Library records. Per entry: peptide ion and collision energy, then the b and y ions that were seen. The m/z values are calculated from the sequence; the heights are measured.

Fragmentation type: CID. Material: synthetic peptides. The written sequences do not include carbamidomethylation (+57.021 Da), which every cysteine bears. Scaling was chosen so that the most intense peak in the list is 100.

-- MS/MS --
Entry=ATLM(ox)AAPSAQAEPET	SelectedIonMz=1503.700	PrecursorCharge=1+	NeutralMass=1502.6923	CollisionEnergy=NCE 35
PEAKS
(575.2858 2) [b6]
(745.3363 1) [y7]
(759.3705 2) [b8]
(830.4077 7) [b9]
(929.4211 58) [y9]
(958.4662 13) [b10]
(1000.4582 9) [y10]
(1029.5034 14) [b11]
(1071.4952 3) [y11]
(1158.5459 100) [b12]
(1218.5306 2) [y12]
(1331.6147 3) [y13]
(1384.6414 17) [b14]

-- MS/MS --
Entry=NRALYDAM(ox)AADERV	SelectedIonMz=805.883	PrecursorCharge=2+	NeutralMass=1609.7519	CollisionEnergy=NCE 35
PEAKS
(274.1874 6) [y2]
(403.2299 100) [y3]
(404.1869 11) [y7 2+]
(733.3628 94) [b6]
(747.3437 17) [b13 2+]
(878.4036 56) [y8]
(1208.5365 89) [b11]

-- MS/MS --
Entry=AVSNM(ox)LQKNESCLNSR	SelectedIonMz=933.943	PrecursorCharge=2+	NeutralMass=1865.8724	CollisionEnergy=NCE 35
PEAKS
(376.1939 20) [y3]
(489.2780 10) [y4]
(649.3086 30) [y5]
(736.3406 70) [y6]
(748.3532 10) [y12 2+]
(760.3658 10) [b7]
(805.3747 30) [y13 2+]
(848.8907 70) [y14 2+]
(865.3832 40) [y7]
(888.4608 40) [b8]
(898.4249 40) [y15 2+]
(979.4261 100) [y8]
(1107.5211 70) [y9]
(1131.5463 30) [b10]
(1218.5784 20) [b11]
(1235.5797 50) [y10]
(1348.6638 30) [y11]

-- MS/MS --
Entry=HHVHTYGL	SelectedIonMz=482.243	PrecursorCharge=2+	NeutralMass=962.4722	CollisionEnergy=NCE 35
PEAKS
(189.1234 9) [y2]
(256.1299 3) [b4 2+]
(275.1251 36) [b2]
(306.6537 27) [b5 2+]
(352.1867 40) [y3]
(374.1935 68) [b3]
(388.1854 74) [b6 2+]
(413.7140 65) [y7 2+]
(416.6961 100) [b7 2+]
(453.2344 30) [y4]
(511.2524 39) [b4]
(590.2933 21) [y5]
(612.3001 31) [b5]
(689.3617 35) [y6]
(775.3634 8) [b6]
(826.4206 22) [y7]
(832.3849 5) [b7]

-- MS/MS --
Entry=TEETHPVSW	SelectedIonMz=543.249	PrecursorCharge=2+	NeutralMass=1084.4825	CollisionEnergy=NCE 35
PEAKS
(205.0972 46) [y1]
(231.0975 40) [b2]
(292.1292 69) [y2]
(299.6270 2) [b5 2+]
(360.1401 7) [b3]
(363.6821 2) [y6 2+]
(391.1976 3) [y3]
(397.6876 3) [b7 2+]
(428.2034 8) [y7 2+]
(441.2036 36) [b8 2+]
(461.1878 7) [b4]
(488.2504 43) [y4]
(492.7247 9) [y8 2+]
(598.2467 31) [b5]
(625.3093 13) [y5]
(695.2995 3) [b6]
(726.3569 22) [y6]
(794.3679 98) [b7]
(855.3995 100) [y7]
(881.4000 72) [b8]
(984.4421 3) [y8]

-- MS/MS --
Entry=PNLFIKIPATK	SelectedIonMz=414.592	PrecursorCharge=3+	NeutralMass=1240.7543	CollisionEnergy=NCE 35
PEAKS
(147.1128 13) [y1]
(208.6288 41) [y4 2+]
(212.1030 46) [b2]
(248.1605 37) [y2]
(265.1708 23) [y5 2+]
(319.1976 22) [y3]
(325.1870 27) [b3]
(329.2183 24) [y6 2+]
(357.2209 8) [b6 2+]
(385.7604 11) [y7 2+]
(416.2504 4) [y4]
(459.2946 37) [y8 2+]
(462.2893 2) [b8 2+]
(472.2554 47) [b4]
(497.8078 7) [b9 2+]
(515.8366 60) [y9 2+]
(529.3344 64) [y5]
(548.3317 5) [b10 2+]
(572.8581 100) [y10 2+]
(585.3395 64) [b5]
(657.4294 23) [y6]
(713.4344 41) [b6]
(770.5134 10) [y7]
(826.5186 10) [b7]
(917.5818 5) [y8]

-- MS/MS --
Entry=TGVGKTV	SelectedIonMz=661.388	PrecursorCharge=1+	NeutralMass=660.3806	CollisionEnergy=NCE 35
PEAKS
(258.1448 6) [b3]
(315.1663 20) [b4]
(347.2289 8) [y3]
(404.2504 17) [y4]
(443.2613 87) [b5]
(503.3188 8) [y5]
(544.3090 100) [b6]
(560.3402 2) [y6]

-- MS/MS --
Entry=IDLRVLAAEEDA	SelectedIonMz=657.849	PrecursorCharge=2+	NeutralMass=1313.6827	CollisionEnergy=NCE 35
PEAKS
(205.0819 6) [y2]
(229.1183 1) [b2]
(334.1245 14) [y3]
(342.2024 2) [b3]
(355.7316 15) [b6 2+]
(426.7687 10) [b8 2+]
(463.1671 23) [y4]
(487.2511 1) [y9 2+]
(491.2900 11) [b9 2+]
(498.3035 11) [b4]
(534.2042 38) [y5]
(543.7931 8) [y10 2+]
(555.8113 19) [b10 2+]
(597.3719 18) [b5]
(601.3066 5) [y11 2+]
(605.2413 56) [y6]
(613.3248 93) [b11 2+]
(710.4559 88) [b6]
(718.3254 10) [y7]
(781.4930 82) [b7]
(817.3938 7) [y8]
(852.5302 100) [b8]
(973.4949 3) [y9]
(981.5728 60) [b9]
(1086.5790 5) [y10]
(1110.6154 32) [b10]

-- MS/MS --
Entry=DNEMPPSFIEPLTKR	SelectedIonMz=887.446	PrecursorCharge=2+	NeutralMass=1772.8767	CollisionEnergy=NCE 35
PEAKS
(359.1198 6) [b3]
(594.3428 3) [y10 2+]
(614.3984 10) [y5]
(642.8691 100) [y11 2+]
(708.3894 10) [y12 2+]
(743.4410 7) [y6]
(772.9107 3) [y13 2+]
(829.9322 21) [y14 2+]
(856.5251 6) [y7]
(1003.5935 3) [y8]
(1031.4503 1) [b9]
(1090.6255 3) [y9]
(1160.4928 3) [b10]
(1187.6783 8) [y10]
(1284.7311 32) [y11]
(1415.7715 1) [y12]

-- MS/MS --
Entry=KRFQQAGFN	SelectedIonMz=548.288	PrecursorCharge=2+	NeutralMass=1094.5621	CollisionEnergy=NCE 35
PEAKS
(280.1292 9) [y2]
(280.6688 1) [b4 2+]
(285.2033 5) [b2]
(337.1506 4) [y3]
(344.6981 1) [b5 2+]
(380.2166 4) [b6 2+]
(408.1878 8) [y4]
(432.2718 1) [b3]
(482.2616 100) [b8 2+]
(484.2408 4) [y8 2+]
(536.2463 6) [y5]
(560.3303 7) [b4]
(688.3889 14) [b5]
(759.4260 21) [b6]
(811.3734 5) [y7]
(816.4475 18) [b7]
(963.5159 10) [b8]
(967.4744 4) [y8]

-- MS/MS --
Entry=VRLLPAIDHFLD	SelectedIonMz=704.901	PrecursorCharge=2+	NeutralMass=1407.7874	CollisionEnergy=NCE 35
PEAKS
(256.1768 1) [b2]
(369.2609 2) [b3]
(380.1872 2) [y6 2+]
(394.1973 2) [y3]
(482.3449 19) [b4]
(508.3060 88) [b9 2+]
(531.2562 8) [y4]
(579.3977 1) [b5]
(581.8402 98) [b10 2+]
(638.3823 100) [b11 2+]
(646.2831 11) [y5]
(650.4348 6) [b6]
(655.3668 1) [y11 2+]
(759.3672 3) [y6]
(763.5189 27) [b7]
(830.4043 1) [y7]
(878.5458 52) [b8]
(927.4570 20) [y8]
(1015.6047 20) [b9]
(1153.6252 3) [y10]
(1162.6731 2) [b10]

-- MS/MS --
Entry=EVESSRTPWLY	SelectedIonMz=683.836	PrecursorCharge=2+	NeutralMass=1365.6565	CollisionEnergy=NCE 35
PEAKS
(229.1183 2) [b2]
(295.1652 9) [y2]
(344.6667 2) [b6 2+]
(358.1609 1) [b3]
(443.7169 3) [b8 2+]
(445.1929 2) [b4]
(481.2445 3) [y3]
(505.2587 1) [y8 2+]
(532.2249 2) [b5]
(536.7565 14) [b9 2+]
(569.7800 5) [y9 2+]
(578.2973 25) [y4]
(593.2986 100) [b10 2+]
(619.3142 4) [y10 2+]
(789.3737 18) [b7]
(835.4461 4) [y6]
(886.4265 1) [b8]
(922.4781 4) [y7]
(1009.5101 6) [y8]
(1072.5059 15) [b9]
(1138.5527 4) [y9]
(1185.5898 7) [b10]

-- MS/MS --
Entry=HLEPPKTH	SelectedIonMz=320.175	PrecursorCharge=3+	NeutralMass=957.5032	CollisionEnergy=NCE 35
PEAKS
(156.0768 5) [y1]
(239.1264 2) [b4 2+]
(241.6397 7) [y4 2+]
(251.1503 14) [b2]
(257.1244 4) [y2]
(290.1661 100) [y5 2+]
(351.7003 2) [b6 2+]
(380.1928 28) [b3]
(385.2194 7) [y3]
(402.2242 4) [b7 2+]
(411.2294 10) [y7 2+]
(477.2456 4) [b4]
(482.2722 15) [y4]
(579.3250 6) [y5]